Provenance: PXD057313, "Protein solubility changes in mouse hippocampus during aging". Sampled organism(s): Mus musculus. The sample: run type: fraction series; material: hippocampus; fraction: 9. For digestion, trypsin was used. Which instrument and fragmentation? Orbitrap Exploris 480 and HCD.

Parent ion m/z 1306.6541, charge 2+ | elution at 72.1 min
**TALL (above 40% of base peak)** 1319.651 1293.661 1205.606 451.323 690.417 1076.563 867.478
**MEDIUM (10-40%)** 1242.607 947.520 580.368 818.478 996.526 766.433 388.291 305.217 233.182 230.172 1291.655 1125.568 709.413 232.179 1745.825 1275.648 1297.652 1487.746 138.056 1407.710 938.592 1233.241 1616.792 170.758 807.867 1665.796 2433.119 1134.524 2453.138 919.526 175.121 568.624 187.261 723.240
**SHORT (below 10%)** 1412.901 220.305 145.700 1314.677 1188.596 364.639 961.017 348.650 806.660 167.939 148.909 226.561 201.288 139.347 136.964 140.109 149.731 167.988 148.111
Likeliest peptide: (+42.01)-SQK(+304.21)QEEENPAEETGEEK(+304.21)
Posterior probability: 99%
Modified residues: acetylation on the N-terminus, a TMTpro tag on K3 and a TMTpro tag on K17; Formula: C96[13C]14H176N24[15N]4O44; Error: +7.3 ppm; Intensity explained: 65%; Cleavages seen: 13 of 16; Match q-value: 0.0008; Protein: Alpha-endosulfine (Ensa, P60840); Species: Mus musculus; Observed mass: 2611.294 Da; Residues the ladder does not order: S1-K3, P9-A10
Ion assignments: y(1) = 451.323, y(2) = 580.368, y(3) = 709.413, y(4) = 766.433, y(5) = 867.478, y(6) = 996.526, y(7) = 1125.568, y(9) = 1293.661, y(10) = 1407.710, y(12) = 1665.796, b(3) = 690.417, b(4) = 818.478, b(5) = 947.520, b(6) = 1076.563, b(7) = 1205.606, b(8) = 1319.651, b(10) = 1487.746, b(11) = 1616.792, b(12) = 1745.825, y(9)-H2O = 1275.648, a(5) = 919.526, a(8) = 1291.655, precursor-H2O^2 = 1297.652, tag ion = 305.217